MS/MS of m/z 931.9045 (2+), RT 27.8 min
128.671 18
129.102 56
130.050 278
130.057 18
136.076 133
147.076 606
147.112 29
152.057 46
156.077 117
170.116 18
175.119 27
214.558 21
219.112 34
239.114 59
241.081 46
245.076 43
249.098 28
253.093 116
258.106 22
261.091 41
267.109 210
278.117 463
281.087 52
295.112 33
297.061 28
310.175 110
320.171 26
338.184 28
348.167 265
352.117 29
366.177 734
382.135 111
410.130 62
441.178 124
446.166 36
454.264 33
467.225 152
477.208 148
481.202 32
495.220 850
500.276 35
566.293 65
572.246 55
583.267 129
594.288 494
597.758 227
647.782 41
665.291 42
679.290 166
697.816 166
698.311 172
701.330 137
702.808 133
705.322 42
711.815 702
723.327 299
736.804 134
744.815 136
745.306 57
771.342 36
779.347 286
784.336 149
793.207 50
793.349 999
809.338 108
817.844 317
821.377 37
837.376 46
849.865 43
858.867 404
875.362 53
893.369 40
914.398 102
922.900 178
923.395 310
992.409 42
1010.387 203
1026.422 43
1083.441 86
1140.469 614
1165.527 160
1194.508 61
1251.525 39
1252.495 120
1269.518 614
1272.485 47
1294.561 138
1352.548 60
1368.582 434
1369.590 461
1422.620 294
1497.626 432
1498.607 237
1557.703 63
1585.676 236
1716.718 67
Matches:
#1 LDHEVEGGRGDEQYMQ 99%
PTMs: none | Precursor error: +2.3 ppm | Intensity explained: 79% | Residues whose order the peaks leave open: R9-D11
Annotated peaks:
y1-17: 130.050
immonium Y: 136.076
y1: 147.076
int(HE-28): 239.114
int(DE): 245.076
int(HE-18): 249.098
int(DH): 253.093
int(EQ): 258.106
y2-17: 261.091
int(HE): 267.109
y2: 278.117
int(YM): 295.112
a3: 338.184
b3-18: 348.167
b3: 366.177
int(DHE): 382.135
y3: 441.178
a4: 467.225
b4-18: 477.208
int(DHEV): 481.202
b4: 495.220
a5: 566.293
b11^2+: 583.267
b5: 594.288
b12^2+: 647.782
b13-18^2+: 702.808
b6-18: 705.322
b13^2+: 711.815
b6: 723.327
b14-18^2+: 784.336
b14^2+: 793.349
y14-17^2+: 809.338
y14^2+: 817.844
b8: 837.376
b15-18^2+: 849.865
b15^2+: 858.867
y15^2+: 875.362
parent-18^2+: 922.900
parent-17^2+: 923.395
y8: 1026.422
y9: 1083.441
y10: 1140.469
b11: 1165.527
y11-18: 1251.525
y11-17: 1252.495
y11: 1269.518
b12: 1294.561
y12: 1368.582
y12 isotope: 1369.590
b13: 1422.620
y13: 1497.626
b14: 1585.676
b15: 1716.718

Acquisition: The sample originates from Homo sapiens. The sample: material: peripheral blood mononuclear cell nuclear extract; treatment: none (nuclear proteome); extract: nuclear extract, FASP digest; method: label-free, SAX fractionation; fraction: SAX pH 3. Fragment ions were generated by HCD.